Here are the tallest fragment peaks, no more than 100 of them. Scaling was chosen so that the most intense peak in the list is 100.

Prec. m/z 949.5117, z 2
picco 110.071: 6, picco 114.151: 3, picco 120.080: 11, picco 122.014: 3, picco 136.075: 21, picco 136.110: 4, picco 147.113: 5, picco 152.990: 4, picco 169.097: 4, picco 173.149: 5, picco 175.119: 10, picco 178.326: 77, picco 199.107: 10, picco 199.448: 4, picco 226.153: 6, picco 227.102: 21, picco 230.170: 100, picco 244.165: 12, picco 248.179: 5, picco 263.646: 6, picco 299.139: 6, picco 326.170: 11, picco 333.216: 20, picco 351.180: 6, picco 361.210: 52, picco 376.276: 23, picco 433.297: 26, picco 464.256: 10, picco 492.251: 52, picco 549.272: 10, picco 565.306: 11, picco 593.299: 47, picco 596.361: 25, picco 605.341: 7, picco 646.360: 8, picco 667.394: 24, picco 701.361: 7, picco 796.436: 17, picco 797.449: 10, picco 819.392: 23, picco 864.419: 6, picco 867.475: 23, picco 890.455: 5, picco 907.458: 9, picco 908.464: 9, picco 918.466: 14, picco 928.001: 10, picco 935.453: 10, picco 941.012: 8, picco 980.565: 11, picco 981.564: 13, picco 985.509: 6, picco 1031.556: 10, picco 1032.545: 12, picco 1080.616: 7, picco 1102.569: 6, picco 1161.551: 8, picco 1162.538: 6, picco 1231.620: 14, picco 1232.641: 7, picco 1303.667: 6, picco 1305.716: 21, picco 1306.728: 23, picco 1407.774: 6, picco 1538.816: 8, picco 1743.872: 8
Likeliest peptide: [TMT6plex]-MMTPEVLAEAYGK[TMT6plex]
Confidence in the match: 0.99
Modifications: a TMT 6/10/11-plex tag on the N-terminus and a TMT 6/10/11-plex tag on K13; Calculated monoisotopic mass: 1897.0095 Da; Bonds covered: 11 of 12; From protein: 5'-nucleotidase domain-containing protein 1 (NT5DC1, Q5TFE4); Location: 93-105
Labelled peaks: {"230.170": "whole tag", "492.251": "b2", "361.210": "b1", "593.299": "b3", "433.297": "y2", "596.361": "y3", "667.394": "y4", "819.392": "b5", "376.276": "y1", "1306.728": "y10 iso1", "867.475": "y6", "1305.716": "y10", "136.075": "imm(Y)", "227.102": "internal PE", "333.216": "a1", "796.436": "y5", "1231.620": "b9", "918.466": "b6", "981.564": "y7 iso1", "980.565": "y7", "565.306": "a3", "326.170": "internal PEV", "1031.556": "b7", "199.107": "internal TP", "464.256": "a2", "941.012": "prec-NH3++", "1102.569": "b8"}

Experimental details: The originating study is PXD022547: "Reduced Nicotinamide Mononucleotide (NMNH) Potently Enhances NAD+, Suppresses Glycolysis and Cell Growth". Sample source (organism): Homo sapiens. Sample details: material: cultured cells. Protease: trypsin. Acquisition details: instrument Orbitrap Fusion Lumos, fragmentation HCD.